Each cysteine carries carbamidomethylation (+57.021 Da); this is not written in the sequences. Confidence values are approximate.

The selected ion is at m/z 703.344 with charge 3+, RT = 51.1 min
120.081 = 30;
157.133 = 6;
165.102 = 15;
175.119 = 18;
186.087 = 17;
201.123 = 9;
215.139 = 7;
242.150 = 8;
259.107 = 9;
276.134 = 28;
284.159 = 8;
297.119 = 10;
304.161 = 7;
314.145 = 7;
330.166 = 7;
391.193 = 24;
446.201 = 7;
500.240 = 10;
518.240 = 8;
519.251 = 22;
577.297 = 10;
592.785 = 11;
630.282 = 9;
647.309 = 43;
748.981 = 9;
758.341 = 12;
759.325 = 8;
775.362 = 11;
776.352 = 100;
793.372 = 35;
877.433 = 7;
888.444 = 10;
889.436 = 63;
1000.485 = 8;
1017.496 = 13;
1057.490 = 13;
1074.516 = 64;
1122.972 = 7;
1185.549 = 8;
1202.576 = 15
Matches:
1) FQSTLTDIQGQIEQQSER (99%)
Modifications: none | Elemental formula: C88H142N26O34 | Bond coverage: 13 of 17 | Protein: Beta-taxilin (TXLNB, Q8N3L3) | Order not fixed by the main ion series: F1-Q2, S3-L5, T6-D7
What each peak is: immonium F = 120.081, y1 = 175.119, int QG = 186.087, int TL = 215.139, int IQ = 242.150, b2-NH3 = 259.107, b2 = 276.134, y2 = 304.161, int QGQ = 314.145, int LTD = 330.166, y3 = 391.193, b4-H2O = 446.201, y4 = 519.251, b5 = 577.297, y10-H2O++ = 592.785, y5-NH3 = 630.282, y5 = 647.309, y6-H2O = 758.341, y6-NH3 = 759.325, b7-H2O = 775.362, y6 = 776.352, b7 = 793.372, b8-H2O = 888.444, y7 = 889.436, y8 = 1017.496, y9-NH3 = 1057.490, y9 = 1074.516, y10-NH3 = 1185.549, y10 = 1202.576

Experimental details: Species: Homo sapiens. The technique used to fragment the peptides was HCD.